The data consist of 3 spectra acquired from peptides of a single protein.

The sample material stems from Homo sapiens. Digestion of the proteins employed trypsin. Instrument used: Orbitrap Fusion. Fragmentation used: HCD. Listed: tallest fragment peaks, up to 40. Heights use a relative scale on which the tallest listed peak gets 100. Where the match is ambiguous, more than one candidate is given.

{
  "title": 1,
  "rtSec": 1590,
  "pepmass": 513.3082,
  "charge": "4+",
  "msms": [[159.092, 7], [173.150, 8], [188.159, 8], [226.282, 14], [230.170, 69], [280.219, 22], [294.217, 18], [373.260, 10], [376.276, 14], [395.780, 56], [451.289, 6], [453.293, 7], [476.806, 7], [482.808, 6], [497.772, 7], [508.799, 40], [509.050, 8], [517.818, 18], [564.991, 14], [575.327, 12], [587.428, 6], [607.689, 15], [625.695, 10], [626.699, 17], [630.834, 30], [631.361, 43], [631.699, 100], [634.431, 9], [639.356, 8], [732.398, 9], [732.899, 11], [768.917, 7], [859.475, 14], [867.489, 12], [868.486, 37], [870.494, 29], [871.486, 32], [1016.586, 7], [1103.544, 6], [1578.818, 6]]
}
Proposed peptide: [TMT6plex]-K[TMT6plex]WQDEDGK[TMT6plex]K[TMT6plex]
Estimated probability: 0.99
Other possibilities: none found
Peak assignments: intact tag = 230.170, y3 2+ = 395.780, b4 2+ = 508.799, b6 2+ = 630.834, y5 2+ = 517.818, b1 2+ = 294.217, y1 = 376.276, y6 2+ = 575.327, y8 2+ 13C = 732.899, y8 2+ = 732.398, p-NH3 4+ = 509.050, y7 2+ = 639.356, b4 = 1016.586, y4 2+ = 453.293, imm(W) = 159.092, b1 = 587.428, b3 2+ = 451.289

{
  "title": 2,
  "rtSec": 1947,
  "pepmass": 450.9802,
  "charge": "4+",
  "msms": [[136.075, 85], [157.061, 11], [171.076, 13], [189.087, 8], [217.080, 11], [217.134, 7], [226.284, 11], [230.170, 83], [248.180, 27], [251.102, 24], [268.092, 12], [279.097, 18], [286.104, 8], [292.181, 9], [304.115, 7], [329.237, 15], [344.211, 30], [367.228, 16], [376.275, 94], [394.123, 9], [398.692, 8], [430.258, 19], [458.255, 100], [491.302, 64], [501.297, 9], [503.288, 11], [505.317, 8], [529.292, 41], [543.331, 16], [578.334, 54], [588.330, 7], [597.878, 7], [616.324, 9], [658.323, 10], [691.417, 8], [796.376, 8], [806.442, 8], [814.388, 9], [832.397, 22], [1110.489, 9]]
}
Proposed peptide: [TMT6plex]-NNASTDYDLSDK[TMT6plex]
Estimated probability: 0.99
Other possibilities: none found
Peak assignments: b2 = 458.255, y1 = 376.275, imm(Y) = 136.075, intact tag = 230.170, y2 = 491.302, y3 = 578.334, b3 = 529.292, b1 = 344.211, internal-DY-CO = 251.102, b6 = 832.397, a2 = 430.258, internal-DY = 279.097, internal-ST-H2O = 171.076, internal-TD = 217.080, b4 = 616.324, internal-DYD = 394.123, b8 = 1110.489, a3 = 501.297, b6-H2O = 814.388, y4 = 691.417, internal-STD-H2O = 286.104, y5 = 806.442, internal-ST = 189.087, a4 = 588.330, internal-STD = 304.115

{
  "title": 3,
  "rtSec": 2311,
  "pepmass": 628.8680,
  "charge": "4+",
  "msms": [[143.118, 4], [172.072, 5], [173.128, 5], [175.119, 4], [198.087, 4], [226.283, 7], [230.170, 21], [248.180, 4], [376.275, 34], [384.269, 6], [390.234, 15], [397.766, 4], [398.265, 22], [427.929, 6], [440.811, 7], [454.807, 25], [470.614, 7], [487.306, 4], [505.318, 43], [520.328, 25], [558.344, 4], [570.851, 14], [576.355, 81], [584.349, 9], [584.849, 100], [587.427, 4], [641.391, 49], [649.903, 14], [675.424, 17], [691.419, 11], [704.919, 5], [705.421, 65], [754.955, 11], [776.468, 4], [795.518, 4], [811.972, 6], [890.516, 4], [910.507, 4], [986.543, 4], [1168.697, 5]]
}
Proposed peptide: [TMT6plex]-K[TMT6plex]AHLMEIQVNGGTVAEK[TMT6plex]
Estimated probability: 0.99
Other possibilities: none found
Peak assignments: b6 2+ = 584.849, y3 = 576.355, b8 2+ = 705.421, b7 2+ = 641.391, y2 = 505.318, y1 = 376.275, b5 2+ = 520.328, b4 2+ = 454.807, b3 2+ = 398.265, intact tag = 230.170, y4 = 675.424, b6 3+ = 390.234, b9 2+ = 754.955, b8 3+ = 470.614, b7 3+ = 427.929, b10 2+ = 811.972, b6 = 1168.697, internal-NG = 172.072, y2-H2O = 487.306, b1 = 587.427, b3 = 795.518, y3-H2O = 558.344, b13-H2O 2+ = 910.507, y7 = 890.516, y5 = 776.468, y8-H2O = 986.543

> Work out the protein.
Large ribosomal subunit protein uL3 (RPL3, P39023).

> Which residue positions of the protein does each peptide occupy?
KWQDEDGKK (136-144), KAHLMEIQVNGGTVAEK (177-193), NNASTDYDLSDK (301-312).

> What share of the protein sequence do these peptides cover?
Covered residues: 38/403 (9%).